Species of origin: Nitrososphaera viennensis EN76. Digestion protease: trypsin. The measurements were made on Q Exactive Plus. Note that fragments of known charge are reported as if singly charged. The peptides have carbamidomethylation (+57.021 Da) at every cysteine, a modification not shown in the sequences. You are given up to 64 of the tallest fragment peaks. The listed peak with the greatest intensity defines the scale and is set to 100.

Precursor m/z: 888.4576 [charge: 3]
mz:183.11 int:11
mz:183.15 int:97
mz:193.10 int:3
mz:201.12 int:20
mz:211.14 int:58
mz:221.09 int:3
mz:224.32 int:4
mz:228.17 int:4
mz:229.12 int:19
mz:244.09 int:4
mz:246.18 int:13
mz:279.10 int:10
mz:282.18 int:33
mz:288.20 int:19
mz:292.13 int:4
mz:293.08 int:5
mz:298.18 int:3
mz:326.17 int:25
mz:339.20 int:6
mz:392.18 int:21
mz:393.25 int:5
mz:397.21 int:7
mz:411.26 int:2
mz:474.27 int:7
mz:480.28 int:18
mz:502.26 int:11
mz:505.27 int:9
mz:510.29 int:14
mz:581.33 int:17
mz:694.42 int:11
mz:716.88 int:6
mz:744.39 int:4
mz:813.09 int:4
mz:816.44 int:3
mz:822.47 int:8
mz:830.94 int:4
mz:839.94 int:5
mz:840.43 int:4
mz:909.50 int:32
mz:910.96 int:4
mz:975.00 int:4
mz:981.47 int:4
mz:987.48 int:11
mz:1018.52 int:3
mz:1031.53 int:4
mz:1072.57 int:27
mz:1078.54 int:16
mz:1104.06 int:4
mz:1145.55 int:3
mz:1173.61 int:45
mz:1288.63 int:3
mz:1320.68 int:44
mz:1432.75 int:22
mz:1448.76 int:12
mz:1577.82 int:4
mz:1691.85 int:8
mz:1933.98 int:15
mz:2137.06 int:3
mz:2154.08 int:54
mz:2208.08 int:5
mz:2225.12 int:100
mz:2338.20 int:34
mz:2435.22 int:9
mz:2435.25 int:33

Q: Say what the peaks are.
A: 246.18 is y2 +VK; 393.25 is y3 +F; 480.28 is y4 +S; 581.33 is y5 +T; 694.42 is y6 +L; 822.47 is y7 +Q; 909.50 is y8 +S; 1072.57 is y9 +Y; 1173.61 is y10 +T; 1320.68 is y11 +F; 1448.76 is y12 +K; 1577.82 is y13 +E; 1691.85 is y14 +N; 910.96 is y15^2 +E; 1933.98 is y16 +L; 2154.08 is y18 +GY; 2225.12 is y19 +A; 2338.20 is y20 +L; 2435.25 is y21 +P; 229.12 is b2 +LD; 326.17 is b3 +P; 510.29 is b5 +LA; 228.17 is y2-H2O; 339.20 is y6-NH3^2; 2137.06 is y18-NH3; 2208.08 is y19-NH3; 1104.06 is y19-H2O^2; 201.12 is a2; 298.18 is a3; 183.15 is internal PL-CO; 193.10 is internal GY-CO; 211.14 is internal PL; 221.09 is internal GY; 244.09 is internal EN; 282.18 is internal PLA; 292.13 is internal AGY; 397.21 is internal DPLA; 502.26 is internal PLAGY

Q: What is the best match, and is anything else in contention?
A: LDPLAGYLENEKFTYSQLTSFVK (99%)

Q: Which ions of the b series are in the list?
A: b2, b3 and b5.

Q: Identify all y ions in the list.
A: y2, y3, y4, y5, y6, y7, y8, y9, y10, y11, y12, y13, y14, y15, y16, y18, y19, y20 and y21.